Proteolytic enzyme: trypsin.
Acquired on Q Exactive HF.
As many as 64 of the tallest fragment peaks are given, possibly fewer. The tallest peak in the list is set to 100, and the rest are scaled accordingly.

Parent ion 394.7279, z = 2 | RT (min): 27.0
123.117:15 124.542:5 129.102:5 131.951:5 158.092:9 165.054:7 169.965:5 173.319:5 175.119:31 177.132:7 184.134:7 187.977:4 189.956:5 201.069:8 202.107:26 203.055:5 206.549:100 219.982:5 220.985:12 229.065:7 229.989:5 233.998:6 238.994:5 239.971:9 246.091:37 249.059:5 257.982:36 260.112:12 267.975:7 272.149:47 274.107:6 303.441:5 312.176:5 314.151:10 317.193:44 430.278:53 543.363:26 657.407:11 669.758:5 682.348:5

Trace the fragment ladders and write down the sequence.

Precursor record: m/z 394.7279 | charge 2+ | neutral mass 787.441 Da.

y ions read from the C-terminal end; the starting point is water plus a proton (19.018):
y1 175.119: +156.101 = R
y3 317.193: +142.074 = possibly A + A
y4 430.278: +113.085 = L/I
y5 543.363: +113.085 = L/I
y6 657.407: +114.044 = N
MH+ - last y ion: 131.04 = M

The steps fix MNLL[142.074 Da]R, where a mass stands for residues that they leave open. L = Leu or Ile.

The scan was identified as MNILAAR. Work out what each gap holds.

Gap 142.074 -> AA (142.074)
Peptide mass: 787.437 Da (calculated).

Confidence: confident
Assignments: 175.119 -> y1 +R | 317.193 -> y3 +AA | 430.278 -> y4 +L | 543.363 -> y5 +I | 657.407 -> y6 +N | 246.091 -> b2 +MN | 158.092 -> y1-NH3 | 229.065 -> b2-NH3